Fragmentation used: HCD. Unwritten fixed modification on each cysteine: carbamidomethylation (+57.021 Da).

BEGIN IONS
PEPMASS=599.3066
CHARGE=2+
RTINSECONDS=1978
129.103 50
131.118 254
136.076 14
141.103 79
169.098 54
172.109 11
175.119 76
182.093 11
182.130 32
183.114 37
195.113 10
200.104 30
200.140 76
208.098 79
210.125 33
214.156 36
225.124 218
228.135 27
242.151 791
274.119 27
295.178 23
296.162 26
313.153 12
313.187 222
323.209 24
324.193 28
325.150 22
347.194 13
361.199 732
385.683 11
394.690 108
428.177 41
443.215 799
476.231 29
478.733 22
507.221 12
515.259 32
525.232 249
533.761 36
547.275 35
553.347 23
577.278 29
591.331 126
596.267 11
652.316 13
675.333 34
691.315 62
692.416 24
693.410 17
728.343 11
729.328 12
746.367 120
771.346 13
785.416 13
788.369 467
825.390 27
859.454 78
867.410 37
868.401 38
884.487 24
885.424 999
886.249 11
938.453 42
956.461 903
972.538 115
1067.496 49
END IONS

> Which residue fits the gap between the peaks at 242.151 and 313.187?
The spacing comes out at 71.036. That corresponds to alanine (A), residue mass 71.037.

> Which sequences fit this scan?
LQAPPNTDWR [99%]

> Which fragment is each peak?
141.103,internal AP-CO
169.098,internal AP
172.109,internal QA-CO
175.119,y1
195.113,internal PP
200.104,internal QA
214.156,a2
225.124,b2-NH3
242.151,b2
295.178,b3-H2O
296.162,b3-NH3
313.153,internal PNT
313.187,b3
361.199,y2
385.683,y6-H2O²⁺
394.690,y6²⁺
428.177,internal PNTD
443.215,y7²⁺
476.231,y3
478.733,y8²⁺
525.232,internal PPNTD
533.761,y9-H2O²⁺
577.278,y4
691.315,y5
771.346,y6-NH3
788.369,y6
867.410,y7-H2O
868.401,y7-NH3
885.424,y7
938.453,y8-H2O
956.461,y8
1067.496,y9-NH3

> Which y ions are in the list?
y1, y2, y3, y4, y5, y6, y7 and y8.

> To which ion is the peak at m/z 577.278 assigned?
m/z 577.278 is assigned as y4, that is, the last 4 residues (TDWR), charge 1+.

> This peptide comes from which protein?
Protocadherin gamma-B5 (PCDHGB5, Q9Y5G0), residues 799 to 808.

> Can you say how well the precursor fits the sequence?
Taking 599.3042 as the calculated m/z, the error equals +4.0 ppm.